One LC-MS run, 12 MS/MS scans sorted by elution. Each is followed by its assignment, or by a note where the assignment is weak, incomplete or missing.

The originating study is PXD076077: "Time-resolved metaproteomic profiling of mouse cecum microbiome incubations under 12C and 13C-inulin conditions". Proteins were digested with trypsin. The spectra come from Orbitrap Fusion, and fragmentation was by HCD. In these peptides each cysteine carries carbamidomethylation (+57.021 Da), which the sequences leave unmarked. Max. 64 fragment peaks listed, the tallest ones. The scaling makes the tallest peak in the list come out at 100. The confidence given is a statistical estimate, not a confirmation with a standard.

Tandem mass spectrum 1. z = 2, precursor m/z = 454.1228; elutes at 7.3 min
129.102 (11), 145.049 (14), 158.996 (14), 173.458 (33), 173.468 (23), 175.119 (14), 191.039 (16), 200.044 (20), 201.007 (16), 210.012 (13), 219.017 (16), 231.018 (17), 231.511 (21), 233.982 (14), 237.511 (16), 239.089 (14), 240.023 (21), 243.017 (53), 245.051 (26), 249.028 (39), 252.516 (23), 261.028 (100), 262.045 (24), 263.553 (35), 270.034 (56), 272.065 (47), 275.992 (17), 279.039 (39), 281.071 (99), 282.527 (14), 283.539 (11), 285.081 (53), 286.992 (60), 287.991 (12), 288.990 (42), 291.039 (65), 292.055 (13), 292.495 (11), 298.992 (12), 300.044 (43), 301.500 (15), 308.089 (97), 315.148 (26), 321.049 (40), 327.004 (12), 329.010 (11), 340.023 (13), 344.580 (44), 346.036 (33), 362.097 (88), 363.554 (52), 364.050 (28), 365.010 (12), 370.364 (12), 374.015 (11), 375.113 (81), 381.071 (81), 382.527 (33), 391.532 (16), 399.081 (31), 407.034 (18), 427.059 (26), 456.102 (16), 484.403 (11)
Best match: none found
Measured neutral mass: 906.231 Da

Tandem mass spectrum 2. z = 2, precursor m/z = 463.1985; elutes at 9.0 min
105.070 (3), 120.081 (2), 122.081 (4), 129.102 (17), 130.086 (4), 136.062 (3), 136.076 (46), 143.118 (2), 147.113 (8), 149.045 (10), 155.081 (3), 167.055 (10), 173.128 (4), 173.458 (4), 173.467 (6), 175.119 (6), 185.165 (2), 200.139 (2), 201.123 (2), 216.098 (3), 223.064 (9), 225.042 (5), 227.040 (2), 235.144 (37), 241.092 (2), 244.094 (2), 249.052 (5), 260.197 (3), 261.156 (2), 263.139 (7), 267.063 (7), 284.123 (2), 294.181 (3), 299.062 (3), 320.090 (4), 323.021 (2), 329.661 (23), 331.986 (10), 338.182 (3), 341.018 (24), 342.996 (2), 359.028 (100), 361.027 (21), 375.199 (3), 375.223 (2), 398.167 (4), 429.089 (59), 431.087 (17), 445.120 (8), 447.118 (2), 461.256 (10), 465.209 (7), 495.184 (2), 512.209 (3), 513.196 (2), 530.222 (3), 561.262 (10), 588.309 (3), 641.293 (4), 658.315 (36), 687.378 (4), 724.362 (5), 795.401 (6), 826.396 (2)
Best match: not identified
Measured neutral mass: 924.382 Da

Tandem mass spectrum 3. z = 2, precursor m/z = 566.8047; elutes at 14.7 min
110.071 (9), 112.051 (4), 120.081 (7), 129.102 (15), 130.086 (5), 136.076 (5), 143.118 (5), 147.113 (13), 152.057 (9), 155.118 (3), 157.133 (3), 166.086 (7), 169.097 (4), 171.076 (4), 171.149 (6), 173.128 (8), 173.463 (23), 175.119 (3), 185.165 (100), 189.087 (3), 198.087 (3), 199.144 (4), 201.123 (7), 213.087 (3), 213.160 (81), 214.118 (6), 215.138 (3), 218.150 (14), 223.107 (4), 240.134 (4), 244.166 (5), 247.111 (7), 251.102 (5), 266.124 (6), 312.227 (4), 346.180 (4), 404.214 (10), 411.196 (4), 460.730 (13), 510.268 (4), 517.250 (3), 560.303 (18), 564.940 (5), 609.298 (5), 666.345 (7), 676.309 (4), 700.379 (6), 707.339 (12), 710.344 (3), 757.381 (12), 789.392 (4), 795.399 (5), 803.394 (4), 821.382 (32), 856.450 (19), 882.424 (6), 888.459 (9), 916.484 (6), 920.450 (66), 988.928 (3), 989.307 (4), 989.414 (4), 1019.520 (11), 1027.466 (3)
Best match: none found
Measured neutral mass: 1131.595 Da

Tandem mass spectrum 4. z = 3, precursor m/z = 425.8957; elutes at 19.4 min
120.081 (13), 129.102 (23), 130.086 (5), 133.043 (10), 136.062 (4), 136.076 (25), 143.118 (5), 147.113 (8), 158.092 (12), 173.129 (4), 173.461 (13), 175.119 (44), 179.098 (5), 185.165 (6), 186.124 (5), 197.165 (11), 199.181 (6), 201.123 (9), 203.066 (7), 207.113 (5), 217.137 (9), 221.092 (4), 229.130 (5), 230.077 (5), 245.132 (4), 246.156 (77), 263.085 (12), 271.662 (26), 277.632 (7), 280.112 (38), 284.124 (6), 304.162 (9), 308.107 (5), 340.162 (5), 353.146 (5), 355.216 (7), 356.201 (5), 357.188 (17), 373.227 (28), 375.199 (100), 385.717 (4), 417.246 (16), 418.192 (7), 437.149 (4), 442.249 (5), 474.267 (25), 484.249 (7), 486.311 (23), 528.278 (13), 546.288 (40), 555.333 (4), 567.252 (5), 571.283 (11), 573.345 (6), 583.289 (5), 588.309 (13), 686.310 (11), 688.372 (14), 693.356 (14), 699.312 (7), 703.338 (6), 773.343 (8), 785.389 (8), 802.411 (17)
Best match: no reliable match
Measured neutral mass: 1274.665 Da

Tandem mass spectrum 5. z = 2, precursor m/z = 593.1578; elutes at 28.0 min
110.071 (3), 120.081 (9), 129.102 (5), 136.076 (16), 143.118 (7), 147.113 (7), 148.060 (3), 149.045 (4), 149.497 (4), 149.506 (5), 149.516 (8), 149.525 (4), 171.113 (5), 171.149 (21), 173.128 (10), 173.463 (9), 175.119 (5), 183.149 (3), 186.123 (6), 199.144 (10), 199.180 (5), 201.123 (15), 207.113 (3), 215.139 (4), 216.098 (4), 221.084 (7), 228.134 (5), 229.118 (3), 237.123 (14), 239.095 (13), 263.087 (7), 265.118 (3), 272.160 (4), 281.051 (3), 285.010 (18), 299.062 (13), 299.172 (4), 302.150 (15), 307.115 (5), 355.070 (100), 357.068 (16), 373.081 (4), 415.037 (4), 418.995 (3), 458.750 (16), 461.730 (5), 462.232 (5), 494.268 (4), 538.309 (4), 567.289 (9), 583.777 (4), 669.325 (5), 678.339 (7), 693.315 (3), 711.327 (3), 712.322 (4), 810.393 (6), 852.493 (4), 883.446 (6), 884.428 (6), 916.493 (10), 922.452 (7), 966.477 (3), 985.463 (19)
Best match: no peptide assigned
Measured neutral mass: 1184.301 Da

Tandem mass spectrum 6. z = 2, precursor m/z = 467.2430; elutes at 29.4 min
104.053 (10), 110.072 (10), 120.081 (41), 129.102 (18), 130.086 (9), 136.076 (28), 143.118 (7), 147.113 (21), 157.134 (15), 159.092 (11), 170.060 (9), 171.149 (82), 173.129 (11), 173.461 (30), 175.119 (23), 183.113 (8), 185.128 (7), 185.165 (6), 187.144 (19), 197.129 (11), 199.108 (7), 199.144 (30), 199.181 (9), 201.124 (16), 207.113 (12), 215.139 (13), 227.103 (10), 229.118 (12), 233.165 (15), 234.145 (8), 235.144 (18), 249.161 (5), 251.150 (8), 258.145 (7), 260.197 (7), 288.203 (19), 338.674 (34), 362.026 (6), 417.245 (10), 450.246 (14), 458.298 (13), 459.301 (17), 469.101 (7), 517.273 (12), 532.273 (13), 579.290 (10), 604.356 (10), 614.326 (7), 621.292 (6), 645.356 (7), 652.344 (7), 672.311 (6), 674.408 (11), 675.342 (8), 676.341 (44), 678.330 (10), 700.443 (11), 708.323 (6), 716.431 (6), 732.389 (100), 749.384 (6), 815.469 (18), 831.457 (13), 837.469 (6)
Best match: no reliable match
Measured neutral mass: 932.471 Da

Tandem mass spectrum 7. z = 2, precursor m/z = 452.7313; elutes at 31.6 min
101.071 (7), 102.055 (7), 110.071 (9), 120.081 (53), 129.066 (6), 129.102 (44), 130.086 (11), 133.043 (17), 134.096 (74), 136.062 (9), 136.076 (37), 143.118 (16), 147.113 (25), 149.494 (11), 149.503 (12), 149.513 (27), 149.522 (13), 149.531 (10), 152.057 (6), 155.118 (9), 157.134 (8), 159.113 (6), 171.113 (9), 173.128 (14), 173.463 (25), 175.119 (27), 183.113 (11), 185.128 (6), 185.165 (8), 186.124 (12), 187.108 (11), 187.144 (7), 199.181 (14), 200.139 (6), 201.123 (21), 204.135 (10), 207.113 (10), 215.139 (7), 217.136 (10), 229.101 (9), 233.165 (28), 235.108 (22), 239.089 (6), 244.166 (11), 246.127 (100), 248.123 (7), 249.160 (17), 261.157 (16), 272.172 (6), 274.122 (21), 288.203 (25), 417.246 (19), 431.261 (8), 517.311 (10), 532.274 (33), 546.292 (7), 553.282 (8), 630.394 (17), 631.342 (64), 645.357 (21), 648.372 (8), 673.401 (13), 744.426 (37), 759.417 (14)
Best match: CLVDELR (good)
Precursor mass error: -0.4 ppm
Bonds covered: 6 of 6
Measured neutral mass: 903.448 Da
Peaks accounted for: a2 at 246.13, y5 at 631.34, y6 at 744.43, y4 at 532.27, y1 at 175.12, y2 at 288.20, b2 at 274.12, y3 at 417.25, a1 at 133.04, immonium E at 102.06

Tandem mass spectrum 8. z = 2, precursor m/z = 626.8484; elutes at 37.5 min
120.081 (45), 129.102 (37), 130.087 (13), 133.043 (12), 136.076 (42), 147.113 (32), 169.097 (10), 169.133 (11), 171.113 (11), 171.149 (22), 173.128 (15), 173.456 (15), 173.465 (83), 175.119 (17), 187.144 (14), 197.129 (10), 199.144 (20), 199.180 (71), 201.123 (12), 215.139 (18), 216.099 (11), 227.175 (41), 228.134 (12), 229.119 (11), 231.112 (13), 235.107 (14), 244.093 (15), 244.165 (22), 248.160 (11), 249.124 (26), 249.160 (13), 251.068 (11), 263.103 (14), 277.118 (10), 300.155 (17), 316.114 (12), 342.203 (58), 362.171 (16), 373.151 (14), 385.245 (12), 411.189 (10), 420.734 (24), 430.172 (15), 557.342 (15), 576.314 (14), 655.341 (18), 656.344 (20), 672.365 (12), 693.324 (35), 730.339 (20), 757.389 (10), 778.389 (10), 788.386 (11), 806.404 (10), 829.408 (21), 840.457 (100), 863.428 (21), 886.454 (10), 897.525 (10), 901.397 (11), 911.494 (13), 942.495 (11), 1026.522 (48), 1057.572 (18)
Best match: not identified
Measured neutral mass: 1251.682 Da

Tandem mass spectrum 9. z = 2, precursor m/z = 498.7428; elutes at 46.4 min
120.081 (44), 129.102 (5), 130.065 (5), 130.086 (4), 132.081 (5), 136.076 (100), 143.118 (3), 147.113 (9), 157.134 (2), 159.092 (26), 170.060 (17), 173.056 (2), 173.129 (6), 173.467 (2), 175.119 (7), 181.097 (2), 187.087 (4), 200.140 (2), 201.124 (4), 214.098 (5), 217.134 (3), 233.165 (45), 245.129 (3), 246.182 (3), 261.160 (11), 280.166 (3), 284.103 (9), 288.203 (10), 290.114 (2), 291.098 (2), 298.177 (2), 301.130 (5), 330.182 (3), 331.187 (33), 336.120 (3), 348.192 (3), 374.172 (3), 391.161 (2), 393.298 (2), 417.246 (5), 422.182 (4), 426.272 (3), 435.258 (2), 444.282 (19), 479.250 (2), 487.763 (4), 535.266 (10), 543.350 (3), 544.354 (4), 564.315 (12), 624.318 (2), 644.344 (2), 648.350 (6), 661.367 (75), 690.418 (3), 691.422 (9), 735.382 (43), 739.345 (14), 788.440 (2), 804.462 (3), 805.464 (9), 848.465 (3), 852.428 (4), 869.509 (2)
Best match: DGYPFELR (good)
Precursor mass error: -0.2 ppm
Bonds covered: 6 of 7
Measured neutral mass: 995.471 Da
Peaks accounted for: immonium Y at 136.08, y5 at 661.37, immonium F at 120.08, y5 2+ at 331.19, y4 at 564.32, y2 at 288.20, y1 at 175.12, y3 at 417.25, int. PF-CO at 217.13, b3 at 336.12, int. PFE at 374.17, int. PF at 245.13, b2 at 173.06, y5-NH3 at 644.34

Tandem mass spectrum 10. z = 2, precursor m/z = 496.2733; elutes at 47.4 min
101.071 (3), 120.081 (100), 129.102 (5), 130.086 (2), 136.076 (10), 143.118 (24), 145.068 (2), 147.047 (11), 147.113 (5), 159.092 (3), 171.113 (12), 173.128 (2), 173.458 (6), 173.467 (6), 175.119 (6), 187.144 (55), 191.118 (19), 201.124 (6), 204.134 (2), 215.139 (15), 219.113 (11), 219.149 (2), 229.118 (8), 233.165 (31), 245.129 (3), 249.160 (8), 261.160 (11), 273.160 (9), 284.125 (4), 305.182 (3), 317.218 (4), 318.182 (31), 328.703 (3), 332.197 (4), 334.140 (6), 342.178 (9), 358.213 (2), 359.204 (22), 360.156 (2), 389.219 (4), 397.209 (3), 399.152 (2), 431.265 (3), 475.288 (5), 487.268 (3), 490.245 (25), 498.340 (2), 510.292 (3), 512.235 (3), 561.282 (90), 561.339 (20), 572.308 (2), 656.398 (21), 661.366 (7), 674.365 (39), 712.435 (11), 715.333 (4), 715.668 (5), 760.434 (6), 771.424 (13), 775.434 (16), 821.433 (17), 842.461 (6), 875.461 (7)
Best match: GLFIAMPSR (good)
Precursor mass error: -0.0 ppm
Bonds covered: 6 of 8
Measured neutral mass: 990.532 Da
Peaks accounted for: immonium F at 120.08, y5 at 561.28, y6 at 674.37, int. LF-CO at 233.17, b3 at 318.18, y4 at 490.25, a2 at 143.12, y3 at 359.20, y7 at 821.43, b2 at 171.11, int. LF at 261.16, y3-NH3 at 342.18, y1 at 175.12, int. FIA at 332.20, precursor-H2O 2+ at 487.27, b4 at 431.27

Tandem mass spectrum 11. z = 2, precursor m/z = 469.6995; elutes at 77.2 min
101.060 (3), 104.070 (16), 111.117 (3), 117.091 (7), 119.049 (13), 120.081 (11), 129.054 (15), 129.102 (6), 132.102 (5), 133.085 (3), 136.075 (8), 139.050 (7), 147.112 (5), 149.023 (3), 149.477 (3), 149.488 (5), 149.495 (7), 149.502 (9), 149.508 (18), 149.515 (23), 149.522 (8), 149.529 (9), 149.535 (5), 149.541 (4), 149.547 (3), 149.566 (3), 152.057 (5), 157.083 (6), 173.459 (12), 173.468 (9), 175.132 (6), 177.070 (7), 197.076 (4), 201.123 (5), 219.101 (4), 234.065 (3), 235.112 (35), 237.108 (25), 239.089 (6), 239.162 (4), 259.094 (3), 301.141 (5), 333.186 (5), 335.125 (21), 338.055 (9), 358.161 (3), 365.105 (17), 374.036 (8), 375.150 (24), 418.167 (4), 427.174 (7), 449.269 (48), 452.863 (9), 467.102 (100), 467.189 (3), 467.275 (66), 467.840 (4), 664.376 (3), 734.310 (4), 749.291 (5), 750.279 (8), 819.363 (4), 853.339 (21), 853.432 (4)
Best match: unidentified
Measured neutral mass: 937.384 Da

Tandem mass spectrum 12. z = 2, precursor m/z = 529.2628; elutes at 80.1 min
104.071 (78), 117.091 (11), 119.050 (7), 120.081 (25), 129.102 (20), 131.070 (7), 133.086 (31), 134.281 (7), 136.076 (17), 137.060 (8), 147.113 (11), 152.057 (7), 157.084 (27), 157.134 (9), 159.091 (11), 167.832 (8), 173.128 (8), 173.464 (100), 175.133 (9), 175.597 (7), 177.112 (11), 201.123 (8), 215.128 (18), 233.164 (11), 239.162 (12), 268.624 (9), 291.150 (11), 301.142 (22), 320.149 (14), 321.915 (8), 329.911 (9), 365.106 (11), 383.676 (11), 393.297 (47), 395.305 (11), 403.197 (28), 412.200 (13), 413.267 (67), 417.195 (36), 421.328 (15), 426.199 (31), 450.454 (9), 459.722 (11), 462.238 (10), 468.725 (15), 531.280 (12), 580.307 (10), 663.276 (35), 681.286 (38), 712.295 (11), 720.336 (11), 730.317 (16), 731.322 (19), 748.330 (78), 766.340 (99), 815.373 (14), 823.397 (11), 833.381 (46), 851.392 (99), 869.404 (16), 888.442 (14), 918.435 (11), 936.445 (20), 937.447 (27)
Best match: not identified
Measured neutral mass: 1056.511 Da